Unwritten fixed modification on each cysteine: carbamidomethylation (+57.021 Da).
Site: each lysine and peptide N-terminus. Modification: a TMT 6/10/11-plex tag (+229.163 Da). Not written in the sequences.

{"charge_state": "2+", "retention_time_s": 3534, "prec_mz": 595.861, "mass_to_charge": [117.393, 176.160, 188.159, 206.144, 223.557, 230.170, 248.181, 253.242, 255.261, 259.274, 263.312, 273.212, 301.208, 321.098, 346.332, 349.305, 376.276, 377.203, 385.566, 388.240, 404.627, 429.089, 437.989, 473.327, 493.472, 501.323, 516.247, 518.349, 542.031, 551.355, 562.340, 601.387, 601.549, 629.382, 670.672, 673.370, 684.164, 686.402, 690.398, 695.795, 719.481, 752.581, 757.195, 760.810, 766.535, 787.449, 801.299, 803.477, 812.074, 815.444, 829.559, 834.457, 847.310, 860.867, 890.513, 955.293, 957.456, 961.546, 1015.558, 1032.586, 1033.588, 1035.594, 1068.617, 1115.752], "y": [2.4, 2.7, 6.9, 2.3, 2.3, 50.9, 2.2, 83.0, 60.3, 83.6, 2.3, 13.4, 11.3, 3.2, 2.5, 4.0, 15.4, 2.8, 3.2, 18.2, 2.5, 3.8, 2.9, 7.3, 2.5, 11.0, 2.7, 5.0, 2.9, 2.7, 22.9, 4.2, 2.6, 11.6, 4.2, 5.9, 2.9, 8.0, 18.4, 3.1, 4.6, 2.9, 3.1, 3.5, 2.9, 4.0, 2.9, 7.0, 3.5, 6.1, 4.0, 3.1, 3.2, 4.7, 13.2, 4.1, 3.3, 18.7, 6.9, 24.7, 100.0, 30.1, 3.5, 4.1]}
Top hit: ASLQGEK
Conf.: 99%
Chemical formula: C46[13C]8H93N11[15N]2O16
Monoisotopic mass: 1189.7072 Da
Intensity explained: 30%
Protein: Rootletin (MGAL_10B030738, A0A8B6DTX0)
Protein positions: 806-812
Organism: Mytilus galloprovincialis
Neutral mass: 1189.707 Da
Residues the ladder does not order: none
Annotation:
230.170  intact tag
273.212  a1
301.208  b1
376.276  y1
388.240  b2
473.327  a3
501.323  b3
562.340  y3
601.387  a4
629.382  b4
673.370  y4-NH3
686.402  b5
690.398  y4
787.449  a6
803.477  y5
815.444  b6
890.513  y6

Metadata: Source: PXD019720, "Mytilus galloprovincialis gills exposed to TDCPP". Material from Mytilus galloprovincialis was analysed. The sample: run type: fraction series; material: gills; mixed conditions: control, solvent control (acetone) and TDCPP 10 µg/L at 7 and 28 days; extract: high pH reversed-phase peptide fraction; fraction: fraction 7. The proteins had been digested by trypsin. Note that the instrument was LTQ Orbitrap Elite.